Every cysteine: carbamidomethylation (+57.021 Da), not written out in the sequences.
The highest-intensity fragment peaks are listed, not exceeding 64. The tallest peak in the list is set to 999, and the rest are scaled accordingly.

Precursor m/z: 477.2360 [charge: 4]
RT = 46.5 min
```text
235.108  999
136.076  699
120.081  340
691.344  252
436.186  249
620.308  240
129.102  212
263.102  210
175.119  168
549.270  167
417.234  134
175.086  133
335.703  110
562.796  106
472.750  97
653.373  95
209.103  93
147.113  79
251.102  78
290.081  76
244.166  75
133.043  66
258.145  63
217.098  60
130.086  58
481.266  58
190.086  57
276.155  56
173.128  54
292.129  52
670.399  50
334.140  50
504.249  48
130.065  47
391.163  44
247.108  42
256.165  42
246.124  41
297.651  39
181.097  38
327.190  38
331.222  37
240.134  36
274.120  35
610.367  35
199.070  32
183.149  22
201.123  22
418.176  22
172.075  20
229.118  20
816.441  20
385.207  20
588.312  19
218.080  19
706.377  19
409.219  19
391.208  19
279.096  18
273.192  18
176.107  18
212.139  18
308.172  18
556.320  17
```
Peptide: M[Oxidation]KDLYDYQYPIERR
Confidence in the match: secure
PTMs: oxidation on M1; Mass error: +3.0 ppm; Matched intensity: 32%; Bonds covered: 9 of 13; Measured neutral mass: 1904.915 Da; Order not shown by the fragments: M1-D3, P10-E12
Annotated peaks: 136.076 is immonium Y | 175.119 is y1 | 212.139 is b2-CH4SO | 327.190 is y5-NH3++ | 331.222 is y2 | 335.703 is y5++ | 391.163 is b3 | 417.234 is y6++ | 472.750 is y7-NH3++ | 481.266 is y7++ | 504.249 is b4 | 556.320 is y4-NH3 | 562.796 is y8++ | 620.308 is y9++ | 653.373 is y5-NH3 | 670.399 is y5 | 816.441 is y6-NH3

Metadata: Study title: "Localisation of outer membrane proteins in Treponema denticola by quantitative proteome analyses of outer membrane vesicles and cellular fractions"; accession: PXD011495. In terms of species, the sample is from Treponema denticola ATCC 35405. The sample: strain: ATCC 35405. Peptides were produced with trypsin as the protease. Which instrument? Q Exactive.